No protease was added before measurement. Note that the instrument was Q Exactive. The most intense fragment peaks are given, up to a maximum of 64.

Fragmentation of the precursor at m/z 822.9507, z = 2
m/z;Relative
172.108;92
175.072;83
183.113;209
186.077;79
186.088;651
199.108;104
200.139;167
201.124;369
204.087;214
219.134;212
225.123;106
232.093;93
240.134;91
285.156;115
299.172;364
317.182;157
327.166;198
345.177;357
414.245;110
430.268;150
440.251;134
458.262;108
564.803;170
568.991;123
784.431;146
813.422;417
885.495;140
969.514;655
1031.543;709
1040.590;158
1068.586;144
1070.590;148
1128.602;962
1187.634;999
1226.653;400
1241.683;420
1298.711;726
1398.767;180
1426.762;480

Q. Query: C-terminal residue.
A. Threonine (T)

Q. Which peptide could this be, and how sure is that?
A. LSSGLGVTRQELGQVT [0.99]

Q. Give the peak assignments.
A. y(11) at 1187.63; b(11) at 1128.60; b(13) at 1298.71; y(9) at 1031.54; int. GQ at 186.09; b(14) at 1426.76; b(12) at 1241.68; b(2) at 201.12; int. LGQ at 299.17; b(4) at 345.18; y(2) at 219.13; b(2)-H2O at 183.11; b(4)-H2O at 327.17; a(14) at 1398.77; b(11)++ at 564.80; a(4) at 317.18; a(5) at 430.27; b(5)-H2O at 440.25; int. GQV at 285.16; int. GVTR at 414.25; b(5) at 458.26; int. SSG at 232.09; int. SS at 175.07